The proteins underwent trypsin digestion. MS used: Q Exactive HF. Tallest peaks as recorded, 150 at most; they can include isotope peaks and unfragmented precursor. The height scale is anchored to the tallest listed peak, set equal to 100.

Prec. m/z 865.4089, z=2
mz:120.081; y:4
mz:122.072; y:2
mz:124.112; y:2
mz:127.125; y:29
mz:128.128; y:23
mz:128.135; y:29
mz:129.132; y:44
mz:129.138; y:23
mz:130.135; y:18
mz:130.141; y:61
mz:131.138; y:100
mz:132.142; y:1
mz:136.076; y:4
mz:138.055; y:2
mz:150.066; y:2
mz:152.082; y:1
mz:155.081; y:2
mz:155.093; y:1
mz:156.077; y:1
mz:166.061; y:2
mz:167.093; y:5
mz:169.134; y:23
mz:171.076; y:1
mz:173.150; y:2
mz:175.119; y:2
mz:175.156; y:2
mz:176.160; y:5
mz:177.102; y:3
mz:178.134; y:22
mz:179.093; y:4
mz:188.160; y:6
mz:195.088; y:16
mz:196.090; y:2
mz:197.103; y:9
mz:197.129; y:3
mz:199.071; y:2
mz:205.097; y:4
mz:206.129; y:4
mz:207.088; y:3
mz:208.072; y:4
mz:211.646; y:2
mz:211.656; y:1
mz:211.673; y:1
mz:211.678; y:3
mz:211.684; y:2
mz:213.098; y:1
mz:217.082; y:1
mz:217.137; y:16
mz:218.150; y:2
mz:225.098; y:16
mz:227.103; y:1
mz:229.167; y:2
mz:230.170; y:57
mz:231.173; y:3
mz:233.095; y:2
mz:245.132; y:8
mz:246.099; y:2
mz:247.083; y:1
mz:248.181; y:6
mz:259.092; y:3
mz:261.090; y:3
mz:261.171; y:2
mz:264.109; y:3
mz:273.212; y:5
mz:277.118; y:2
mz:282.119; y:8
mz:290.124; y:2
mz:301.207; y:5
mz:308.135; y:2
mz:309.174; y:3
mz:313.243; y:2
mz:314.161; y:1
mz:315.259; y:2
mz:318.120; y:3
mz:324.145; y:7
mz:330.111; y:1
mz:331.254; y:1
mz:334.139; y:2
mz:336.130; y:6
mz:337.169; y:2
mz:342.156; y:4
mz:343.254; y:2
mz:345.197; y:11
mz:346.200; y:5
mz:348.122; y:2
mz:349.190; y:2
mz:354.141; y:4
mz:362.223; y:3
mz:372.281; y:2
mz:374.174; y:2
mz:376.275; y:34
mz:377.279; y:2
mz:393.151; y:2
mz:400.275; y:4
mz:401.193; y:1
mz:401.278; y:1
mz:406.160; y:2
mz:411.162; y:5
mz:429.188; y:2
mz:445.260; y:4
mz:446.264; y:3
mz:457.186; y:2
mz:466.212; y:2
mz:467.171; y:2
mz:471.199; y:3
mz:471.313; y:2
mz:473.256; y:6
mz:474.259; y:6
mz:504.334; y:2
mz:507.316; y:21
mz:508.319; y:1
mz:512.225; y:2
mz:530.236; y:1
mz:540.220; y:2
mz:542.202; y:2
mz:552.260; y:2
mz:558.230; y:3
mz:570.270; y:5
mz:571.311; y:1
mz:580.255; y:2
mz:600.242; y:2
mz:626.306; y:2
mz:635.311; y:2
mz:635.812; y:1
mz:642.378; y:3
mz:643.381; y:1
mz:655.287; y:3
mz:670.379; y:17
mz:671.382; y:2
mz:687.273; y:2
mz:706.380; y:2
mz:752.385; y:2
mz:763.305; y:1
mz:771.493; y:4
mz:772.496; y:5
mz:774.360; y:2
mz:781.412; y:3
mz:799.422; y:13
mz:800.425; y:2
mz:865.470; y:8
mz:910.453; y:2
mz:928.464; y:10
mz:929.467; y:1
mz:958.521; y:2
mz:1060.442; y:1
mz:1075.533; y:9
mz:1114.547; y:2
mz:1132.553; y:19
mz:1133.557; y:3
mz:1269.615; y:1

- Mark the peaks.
  376.275  y_1 +K(+229.16)
507.316  y_2 +M
670.379  y_3 +Y
799.422  y_4 +E
928.464  y_5 +E
1075.533  y_6 +F
1132.553  y_7 +G
1269.615  y_8 +H
635.311  y_8 2+
245.132  b_2 +LM
374.174  b_3 +E
655.287  b_6 +SHG
1060.442  b_9 +FEE
781.412  y_4-H2O
910.453  y_5-H2O
1114.547  y_7-H2O
626.306  y_8-H2O 2+
580.255  b_5-H2O
217.137  a_2
264.109  internal SHG-H2O
282.119  internal SHG
330.111  internal MES-H2O
334.139  internal GFE
336.130  internal ESH-H2O
342.156  internal HGF
348.122  internal MES
354.141  internal ESH
406.160  internal FEE
411.162  internal ESHG
429.188  internal SHGF
471.199  internal HGFE
120.081  Imm-F
136.076  Imm-Y
230.170  cleaved tag
127.125  tag reporter
128.128  tag reporter
128.135  tag reporter
129.132  tag reporter
129.138  tag reporter
130.135  tag reporter
130.141  tag reporter
131.138  tag reporter
132.142  tag reporter isotope
231.173  cleaved tag isotope
377.279  y_1 isotope
508.319  y_2 isotope
635.812  y_8 2+ isotope
671.382  y_3 isotope
800.425  y_4 isotope
929.467  y_5 isotope
1133.557  y_7 isotope

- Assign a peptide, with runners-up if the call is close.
  LMESHGFEEYMK(+229.16) (99%)

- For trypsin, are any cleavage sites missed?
  None.

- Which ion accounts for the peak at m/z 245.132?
  For m/z 245.132, the assignment is b_2: the first 2 residues (LM), charge 1+.

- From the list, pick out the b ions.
  b2, b3, b6 and b9.

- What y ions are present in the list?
  y1, y2, y3, y4, y5, y6, y7 and y8.